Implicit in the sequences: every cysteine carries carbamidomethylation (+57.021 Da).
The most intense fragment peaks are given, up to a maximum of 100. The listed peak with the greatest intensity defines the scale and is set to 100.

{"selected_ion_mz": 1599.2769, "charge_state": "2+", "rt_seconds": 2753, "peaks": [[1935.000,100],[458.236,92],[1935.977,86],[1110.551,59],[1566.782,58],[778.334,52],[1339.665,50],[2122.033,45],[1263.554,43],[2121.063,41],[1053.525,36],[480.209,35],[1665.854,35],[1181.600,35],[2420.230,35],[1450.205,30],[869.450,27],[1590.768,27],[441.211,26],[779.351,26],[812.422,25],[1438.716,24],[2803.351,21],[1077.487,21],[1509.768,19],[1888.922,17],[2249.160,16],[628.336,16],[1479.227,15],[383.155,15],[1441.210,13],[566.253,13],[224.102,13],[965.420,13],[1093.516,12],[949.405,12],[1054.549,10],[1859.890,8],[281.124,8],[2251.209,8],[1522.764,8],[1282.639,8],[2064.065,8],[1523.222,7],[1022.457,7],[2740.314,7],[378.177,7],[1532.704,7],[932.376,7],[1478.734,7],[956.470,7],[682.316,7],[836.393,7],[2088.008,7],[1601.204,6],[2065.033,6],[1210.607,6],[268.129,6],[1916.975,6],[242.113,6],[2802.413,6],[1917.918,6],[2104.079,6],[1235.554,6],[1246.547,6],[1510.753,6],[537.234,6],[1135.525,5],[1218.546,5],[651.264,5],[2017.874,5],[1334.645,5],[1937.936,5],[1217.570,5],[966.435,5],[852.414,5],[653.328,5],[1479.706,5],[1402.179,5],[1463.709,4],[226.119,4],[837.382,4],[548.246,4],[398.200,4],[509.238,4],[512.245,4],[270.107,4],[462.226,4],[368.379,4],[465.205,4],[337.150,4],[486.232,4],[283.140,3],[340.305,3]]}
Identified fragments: 224.102 b3-H2O, 226.119 int. AGP, 242.113 b3, 268.129 int. GPP[Oxidation], 270.107 int. GPD, 281.124 b4-H2O, 378.177 b5-H2O, 383.155 int. P[Oxidation]GPD, 441.211 y4-NH3, 458.236 y4, 480.209 int. PP[Oxidation]GPD, 509.238 b6, 512.245 int. PDGNK, 537.234 int. PP[Oxidation]GPDG, 548.246 b7-H2O, 566.253 b7, 628.336 y6, 778.334 b9, 812.422 y8, 836.393 b19-NH3++, 852.414 y9-NH3, 869.450 y9, 932.376 b11-NH3, 949.405 b11, 956.470 y10, 1053.525 y11, 1077.487 b12, 1093.516 y12-NH3, 1110.551 y12, 1181.600 y13, 1210.607 y27++, 1246.547 b14-NH3, 1263.554 b14, 1282.639 y14, 1339.665 y15, 1438.716 y16, 1441.210 y32-H2O++, 1450.205 y32++, 1478.734 y33++, 1479.227 y33++ isotope, 1509.768 y17, 1532.704 b17, 1566.782 y18, 1590.768 precursor-NH3++, 1665.854 y19, 1916.975 y22-H2O, 1935.000 y22, 2064.065 y23, 2088.008 b24, 2121.063 y24, 2249.160 y25, 2420.230 y27, 2740.314 b32, 2802.413 y31
Call: GPSGPP[Oxidation]GPDGNKGEP[Oxidation]GVVGAVGTAGPSGPSGLPGER
Match confidence: favoured

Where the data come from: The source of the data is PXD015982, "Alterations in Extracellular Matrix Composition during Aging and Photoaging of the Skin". Biological source: Homo sapiens. The sample: material: skin, inner arm (sun-protected); extract: insoluble ECM fraction (CNBr digest). Protein digestion was performed with trypsin. Which instrument and fragmentation? LTQ Orbitrap Velos and HCD.